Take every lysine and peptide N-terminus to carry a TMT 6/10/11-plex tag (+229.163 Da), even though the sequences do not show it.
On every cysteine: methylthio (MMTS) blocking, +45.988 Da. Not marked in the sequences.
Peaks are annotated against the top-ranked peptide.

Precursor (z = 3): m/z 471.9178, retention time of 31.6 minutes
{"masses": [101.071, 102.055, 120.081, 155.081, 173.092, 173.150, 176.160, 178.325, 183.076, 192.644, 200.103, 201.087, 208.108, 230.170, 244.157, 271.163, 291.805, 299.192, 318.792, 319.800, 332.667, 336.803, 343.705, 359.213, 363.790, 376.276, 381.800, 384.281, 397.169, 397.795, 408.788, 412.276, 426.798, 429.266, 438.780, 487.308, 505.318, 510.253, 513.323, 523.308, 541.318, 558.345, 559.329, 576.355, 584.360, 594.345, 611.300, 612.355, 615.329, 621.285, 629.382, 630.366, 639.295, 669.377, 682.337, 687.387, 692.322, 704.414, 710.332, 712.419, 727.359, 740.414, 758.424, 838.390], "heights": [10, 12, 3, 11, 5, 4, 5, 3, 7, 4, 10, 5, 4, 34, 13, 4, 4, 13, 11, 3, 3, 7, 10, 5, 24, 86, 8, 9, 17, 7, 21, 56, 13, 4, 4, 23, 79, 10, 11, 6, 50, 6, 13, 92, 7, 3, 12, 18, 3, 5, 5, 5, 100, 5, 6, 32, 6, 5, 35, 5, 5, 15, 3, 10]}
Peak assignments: 376.28: y1; 505.32: y2; 576.36: y3; 704.41: y4; 397.17: b1; 510.25: b2; 639.30: b3; 710.33: b4; 838.39: b5; 487.31: y2-H2O; 244.16: y2-H2O²⁺; 558.35: y3-H2O; 559.33: y3-NH3; 687.39: y4-NH3; 343.71: y4-H2O²⁺; 758.42: y5-NH3; 412.28: b2-H3PO4; 541.32: b3-H3PO4; 621.29: b3-H2O; 612.36: b4-H3PO4; 692.32: b4-H2O; 740.41: b5-H3PO4; 611.30: a3; 682.34: a4; 173.09: internal-EA-CO; 183.08: internal-EA-H2O; 200.10: internal-AQ; 201.09: internal-EA; 101.07: Imm-Q; 102.06: Imm-E; 230.17: intact tag
Rank 1: S[Phospho]LEAQAEK
Confidence: confident
Next best: n/a
Precursor mass error: -0.2 ppm | Intensity explained: 77% | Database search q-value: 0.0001 | Residues the ladder does not order: none

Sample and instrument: Sample species: Mus musculus. Recorded for this sample: strain: C57BL/6J; material: quadriceps muscle; extract: TiO2 phosphopeptide enrichment (acetyl-lysine flow-through); sex: male; mixed groups: young, aged, aged + Corylin, pooled reference. The protease here was trypsin. For these measurements the instrument was Orbitrap Fusion Lumos.